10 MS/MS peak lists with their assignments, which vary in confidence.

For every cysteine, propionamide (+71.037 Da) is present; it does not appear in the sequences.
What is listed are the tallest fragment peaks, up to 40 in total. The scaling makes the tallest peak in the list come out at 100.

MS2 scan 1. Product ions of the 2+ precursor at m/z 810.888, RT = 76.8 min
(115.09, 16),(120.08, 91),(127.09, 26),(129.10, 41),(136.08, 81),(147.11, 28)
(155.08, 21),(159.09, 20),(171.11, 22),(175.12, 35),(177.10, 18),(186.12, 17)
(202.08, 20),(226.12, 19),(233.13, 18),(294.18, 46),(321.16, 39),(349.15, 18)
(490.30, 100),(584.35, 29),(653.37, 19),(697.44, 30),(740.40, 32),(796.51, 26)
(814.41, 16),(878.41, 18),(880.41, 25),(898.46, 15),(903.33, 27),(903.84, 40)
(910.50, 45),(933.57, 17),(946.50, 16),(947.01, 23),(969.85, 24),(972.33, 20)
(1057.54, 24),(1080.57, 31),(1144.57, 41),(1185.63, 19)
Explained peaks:
147.11,y1
294.18,y2
490.30,y4
653.37,y5
740.40,y6
910.50,y8
1057.54,y9
1144.57,y10
202.08,b3
349.15,b4
129.10,y1-H2O
1080.57,y10-CH4SO
321.16,a4
171.11,int GL
120.08,immonium F
136.08,immonium Y
Peptide: SGGFQSM(+15.99)GLSYPVFK [0.99]
Mods: oxidation on M7
Molecular formula: C74H109N17O22S
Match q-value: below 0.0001
Stretches of unproven order: S1-G3, G8-L9, P12-V13

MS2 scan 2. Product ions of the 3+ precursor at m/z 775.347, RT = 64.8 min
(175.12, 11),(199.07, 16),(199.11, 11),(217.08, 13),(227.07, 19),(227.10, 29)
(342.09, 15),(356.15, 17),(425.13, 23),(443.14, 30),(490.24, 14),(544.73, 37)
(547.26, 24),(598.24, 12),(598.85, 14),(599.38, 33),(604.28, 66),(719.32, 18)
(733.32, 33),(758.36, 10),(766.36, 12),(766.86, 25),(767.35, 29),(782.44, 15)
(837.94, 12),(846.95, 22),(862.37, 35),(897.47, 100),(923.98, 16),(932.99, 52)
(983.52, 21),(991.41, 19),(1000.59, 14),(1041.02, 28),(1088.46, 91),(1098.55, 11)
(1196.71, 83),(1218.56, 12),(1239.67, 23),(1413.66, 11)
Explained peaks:
175.12,y1
490.24,y6
547.26,y7
604.28,y8
733.32,y9
862.37,y10
991.41,y11
1088.46,y12
544.73,y12 2+
1218.56,b13-H2O
356.15,int PEE
Peptide: GSGFTVTGGTEELPEEEGGGGSGGR [0.90]
Mods: none
Molecular formula: C94H146N28O41
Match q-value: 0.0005
Stretches of unproven order: G1-L13, G20-G24

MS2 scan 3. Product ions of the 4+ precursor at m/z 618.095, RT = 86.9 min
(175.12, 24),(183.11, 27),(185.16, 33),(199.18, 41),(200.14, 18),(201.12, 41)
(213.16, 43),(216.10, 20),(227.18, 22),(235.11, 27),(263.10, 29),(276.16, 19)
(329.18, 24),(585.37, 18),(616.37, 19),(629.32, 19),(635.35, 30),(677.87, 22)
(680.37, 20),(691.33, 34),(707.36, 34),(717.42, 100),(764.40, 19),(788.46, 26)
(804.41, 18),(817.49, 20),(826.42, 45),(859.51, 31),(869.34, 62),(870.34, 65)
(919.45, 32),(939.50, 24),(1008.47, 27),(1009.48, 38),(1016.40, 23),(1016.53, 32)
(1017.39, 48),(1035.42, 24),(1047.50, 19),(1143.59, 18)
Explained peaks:
175.12,y1
635.35,y5
1016.53,y8
677.87,y11 2+
764.40,y6-H2O
Peptide: CFGILTAKPIPQIPHFPVYTR [0.60]

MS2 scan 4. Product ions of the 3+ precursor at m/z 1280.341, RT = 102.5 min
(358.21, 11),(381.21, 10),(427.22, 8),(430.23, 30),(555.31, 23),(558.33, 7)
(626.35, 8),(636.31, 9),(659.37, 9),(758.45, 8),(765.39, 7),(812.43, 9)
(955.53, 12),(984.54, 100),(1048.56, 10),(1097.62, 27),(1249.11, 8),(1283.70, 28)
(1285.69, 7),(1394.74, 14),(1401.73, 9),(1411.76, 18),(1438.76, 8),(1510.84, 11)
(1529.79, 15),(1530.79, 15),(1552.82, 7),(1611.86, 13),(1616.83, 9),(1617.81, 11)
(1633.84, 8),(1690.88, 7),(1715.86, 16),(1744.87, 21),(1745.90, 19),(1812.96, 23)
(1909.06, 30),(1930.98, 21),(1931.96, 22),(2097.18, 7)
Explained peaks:
430.23,y4
558.33,y5
659.37,y6
758.45,y7
984.54,y9
1097.62,y10
1283.70,y11
1411.76,y12
1510.84,y13
1611.86,y14
1909.06,y17
1633.84,y28 2+
1616.83,b14
1744.87,b15
1930.98,b16
1394.74,y12-NH3
358.21,int PFL
427.22,int PEVT
555.31,int PEVTK
626.35,int PSLTVQ
636.31,int PFLYD
Peptide: NTPFLYDLVMTHALQWPSLTVQWLPEVTKPEGK [0.90]
Mods: none
Molecular formula: C180H272N42O49S
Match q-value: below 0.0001
Stretches of unproven order: N1-L5, Y6-L14, P17-L19, P25-E26, P30-K33

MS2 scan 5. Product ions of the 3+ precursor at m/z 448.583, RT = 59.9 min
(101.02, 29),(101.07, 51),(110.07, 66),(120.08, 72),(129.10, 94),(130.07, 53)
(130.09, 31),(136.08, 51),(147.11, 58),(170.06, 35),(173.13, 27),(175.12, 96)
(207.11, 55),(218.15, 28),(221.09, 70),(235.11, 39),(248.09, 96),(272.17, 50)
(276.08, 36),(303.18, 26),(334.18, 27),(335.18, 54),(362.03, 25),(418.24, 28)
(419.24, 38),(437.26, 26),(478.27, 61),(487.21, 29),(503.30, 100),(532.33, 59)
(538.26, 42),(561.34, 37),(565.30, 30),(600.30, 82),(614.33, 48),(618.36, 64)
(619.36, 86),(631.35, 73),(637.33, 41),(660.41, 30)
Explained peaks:
175.12,y1
303.18,y2
503.30,y4
631.35,y5
487.21,b4
600.30,b5
614.33,y5-NH3
478.27,y8-NH3 2+
235.11,b4-H2O 2+
101.07,immonium Q
Peptide: KNEDLLQSIQR [0.99]
Mods: none
Molecular formula: C56H98N18O20
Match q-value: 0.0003
Stretches of unproven order: K1-D4, S8-I9

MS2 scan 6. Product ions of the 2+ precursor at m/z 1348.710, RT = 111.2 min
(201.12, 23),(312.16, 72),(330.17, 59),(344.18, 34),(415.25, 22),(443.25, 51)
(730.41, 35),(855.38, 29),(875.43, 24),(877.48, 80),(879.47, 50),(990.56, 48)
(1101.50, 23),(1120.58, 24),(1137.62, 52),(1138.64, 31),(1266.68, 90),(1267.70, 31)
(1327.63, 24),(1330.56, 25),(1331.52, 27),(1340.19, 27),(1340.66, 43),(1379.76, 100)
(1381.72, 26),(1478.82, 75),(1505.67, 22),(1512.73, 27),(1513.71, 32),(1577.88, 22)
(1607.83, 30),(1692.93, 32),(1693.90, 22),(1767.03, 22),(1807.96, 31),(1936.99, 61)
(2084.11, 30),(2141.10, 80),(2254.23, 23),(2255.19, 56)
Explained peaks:
730.41,y6
877.48,y7
990.56,y8
1137.62,y9
1266.68,y10
1379.76,y11
1478.82,y12
1577.88,y13
1692.93,y14
1807.96,y15
1936.99,y16
2141.10,y18
201.12,b2
330.17,b3
443.25,b4
312.16,b3-H2O
1101.50,b10-H2O
415.25,a4
1340.19,p-NH3 2+
344.18,int TEI
Peptide: VTEILGFEDDVVIEFIFNQLEVK [0.99]
Mods: none
Molecular formula: C126H194N26O39
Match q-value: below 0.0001
Stretches of unproven order: V1-T2, G6-F7, N18-K23

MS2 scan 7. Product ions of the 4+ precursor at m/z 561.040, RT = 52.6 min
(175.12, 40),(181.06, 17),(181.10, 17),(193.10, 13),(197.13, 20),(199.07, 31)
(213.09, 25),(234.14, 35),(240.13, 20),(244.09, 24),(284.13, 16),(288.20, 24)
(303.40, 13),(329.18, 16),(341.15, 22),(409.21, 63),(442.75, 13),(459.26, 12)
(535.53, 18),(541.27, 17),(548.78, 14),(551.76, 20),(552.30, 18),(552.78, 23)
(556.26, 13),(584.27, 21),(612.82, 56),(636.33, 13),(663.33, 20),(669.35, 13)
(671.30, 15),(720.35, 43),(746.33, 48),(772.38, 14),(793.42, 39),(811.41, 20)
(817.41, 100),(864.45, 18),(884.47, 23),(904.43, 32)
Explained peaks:
234.14,y2
663.33,y6
720.35,y7
817.41,y8
409.21,y8 2+
904.43,y9
884.47,b9
442.75,b9 2+
548.78,b11 2+
612.82,b13 2+
669.35,b14 2+
213.09,int PD
244.09,int GDA
329.18,int AGLS
341.15,int PGDA
Peptide: KKPGDASSLPDAGLSPGSQVDSK [0.90]
Mods: none
Molecular formula: C94H157N27O36
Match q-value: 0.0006
Stretches of unproven order: K1-L9, P10-D11, A12-G13, S18-D21, S22-K23

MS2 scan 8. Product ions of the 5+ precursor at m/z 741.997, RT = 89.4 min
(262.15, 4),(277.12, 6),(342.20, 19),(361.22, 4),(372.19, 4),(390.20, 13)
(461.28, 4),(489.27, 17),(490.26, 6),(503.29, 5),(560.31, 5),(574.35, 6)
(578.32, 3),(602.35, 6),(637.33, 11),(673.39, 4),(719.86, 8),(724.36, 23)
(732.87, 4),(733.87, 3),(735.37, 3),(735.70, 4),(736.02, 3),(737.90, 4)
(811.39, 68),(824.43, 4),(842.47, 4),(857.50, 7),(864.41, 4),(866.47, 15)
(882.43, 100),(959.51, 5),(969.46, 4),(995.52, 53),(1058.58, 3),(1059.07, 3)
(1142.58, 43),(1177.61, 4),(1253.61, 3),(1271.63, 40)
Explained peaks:
824.43,y7
1177.61,y10
866.47,y15 2+
959.51,y17 2+
1059.07,y20 2+
842.47,b9
578.32,b7-H2O
Peptide: IPAGAVSVFLGDTDVFGAASVPSLKEPQKPEQPTPR [0.60]

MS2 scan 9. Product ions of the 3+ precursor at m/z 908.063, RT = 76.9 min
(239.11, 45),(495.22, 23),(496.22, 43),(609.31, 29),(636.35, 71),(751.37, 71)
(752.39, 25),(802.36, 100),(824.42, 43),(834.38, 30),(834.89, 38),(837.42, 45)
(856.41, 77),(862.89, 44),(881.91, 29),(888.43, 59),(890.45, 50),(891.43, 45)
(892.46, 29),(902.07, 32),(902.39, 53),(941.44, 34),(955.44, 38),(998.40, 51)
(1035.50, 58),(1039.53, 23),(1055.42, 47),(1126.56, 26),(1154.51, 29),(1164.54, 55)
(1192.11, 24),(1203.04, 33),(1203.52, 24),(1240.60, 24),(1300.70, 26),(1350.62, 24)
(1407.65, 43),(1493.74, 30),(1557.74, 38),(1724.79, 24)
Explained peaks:
636.35,y6
751.37,y7
888.43,y8
1035.50,y9
1164.54,y10
1350.62,y11
1407.65,y12
834.38,y14 2+
1724.79,y15
862.89,y15 2+
239.11,b2
998.40,b9
1055.42,b10
902.07,p-H2O 3+
902.39,p-NH3 3+
Peptide: HTCEQGDGVGPYGWEFHDGLSFGR [0.90]
Mods: only the fixed ones
Molecular formula: C120H164N34O38S
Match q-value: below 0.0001
Stretches of unproven order: H1-T2, C3-V9, P11-Y12, G19-R24

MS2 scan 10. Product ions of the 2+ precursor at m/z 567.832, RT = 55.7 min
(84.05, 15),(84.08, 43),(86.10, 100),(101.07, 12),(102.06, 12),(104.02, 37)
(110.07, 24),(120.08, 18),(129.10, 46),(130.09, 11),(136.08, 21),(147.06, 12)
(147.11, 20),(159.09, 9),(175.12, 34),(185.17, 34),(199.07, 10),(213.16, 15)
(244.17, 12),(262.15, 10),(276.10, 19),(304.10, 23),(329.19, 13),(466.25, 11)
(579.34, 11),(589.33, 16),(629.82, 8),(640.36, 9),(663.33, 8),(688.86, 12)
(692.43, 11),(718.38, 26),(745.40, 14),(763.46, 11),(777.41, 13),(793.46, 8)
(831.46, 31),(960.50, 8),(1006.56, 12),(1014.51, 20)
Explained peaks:
175.12,y1
329.19,y3
466.25,y4
579.34,y5
692.43,y6
763.46,y7
1006.56,y9
84.08,immonium K-NH3
86.10,immonium L/I
110.07,immonium H
159.09,immonium W
Peptide: KGWALLHPGR [0.99]
Mods: none
Molecular formula: C53H83N17O11
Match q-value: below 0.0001
Stretches of unproven order: G2-W3, P8-G9

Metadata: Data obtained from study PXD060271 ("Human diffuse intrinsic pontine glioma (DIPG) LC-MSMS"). organism=Homo sapiens. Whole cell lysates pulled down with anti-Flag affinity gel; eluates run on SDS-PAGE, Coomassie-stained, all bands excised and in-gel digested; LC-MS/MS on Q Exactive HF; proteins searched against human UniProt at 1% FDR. Digest: trypsin. Which instrument and fragmentation? Q Exactive HF and HCD.